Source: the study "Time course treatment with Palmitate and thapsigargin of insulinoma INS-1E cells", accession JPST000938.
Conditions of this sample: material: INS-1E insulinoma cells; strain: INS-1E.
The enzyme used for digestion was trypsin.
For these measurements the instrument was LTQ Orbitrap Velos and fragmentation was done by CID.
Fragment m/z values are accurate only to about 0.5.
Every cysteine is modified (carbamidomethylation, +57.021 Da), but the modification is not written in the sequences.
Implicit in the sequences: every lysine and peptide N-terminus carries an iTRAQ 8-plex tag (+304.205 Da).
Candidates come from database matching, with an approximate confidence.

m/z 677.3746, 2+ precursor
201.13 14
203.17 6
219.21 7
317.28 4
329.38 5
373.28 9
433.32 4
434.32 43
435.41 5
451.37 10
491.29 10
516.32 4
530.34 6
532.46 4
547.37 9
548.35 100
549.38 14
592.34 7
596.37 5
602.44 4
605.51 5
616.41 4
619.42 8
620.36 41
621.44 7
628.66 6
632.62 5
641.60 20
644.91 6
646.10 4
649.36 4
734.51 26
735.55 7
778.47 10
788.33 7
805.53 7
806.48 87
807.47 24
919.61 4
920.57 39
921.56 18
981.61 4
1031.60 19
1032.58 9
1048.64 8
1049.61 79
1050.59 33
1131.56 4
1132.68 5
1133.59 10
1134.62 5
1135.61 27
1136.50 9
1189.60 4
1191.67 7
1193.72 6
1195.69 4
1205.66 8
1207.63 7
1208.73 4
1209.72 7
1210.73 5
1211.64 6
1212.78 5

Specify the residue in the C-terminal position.
Lysine (K).

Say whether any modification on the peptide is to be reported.
No modification to report.

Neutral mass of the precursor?
Mass (neutral) 1352.735 Da, computed as (m/z − 1.00728) × 2.

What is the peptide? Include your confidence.
1) EGEGEPK	95%

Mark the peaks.
y2 548.35, b5 806.48, b1 434.32, b3 620.36, y6 920.57, y4 734.51, b5 iso1 807.47, y6 iso1 921.56, y2 iso1 549.38, b2 491.29, a5 778.47, y1 451.37, a3 592.34, b5-H2O 788.33, y4 iso1 735.55, b3 iso1 621.44, y2-H2O 530.34, b1 iso1 435.41, y1-H2O 433.32, b3-H2O 602.44, a4 649.36

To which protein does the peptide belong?
C-Jun-amino-terminal kinase-interacting protein 3 (Mapk8ip3, E9PSK7, Rattus norvegicus), residues 729 to 735.

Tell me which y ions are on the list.
y1, y2, y4 and y6.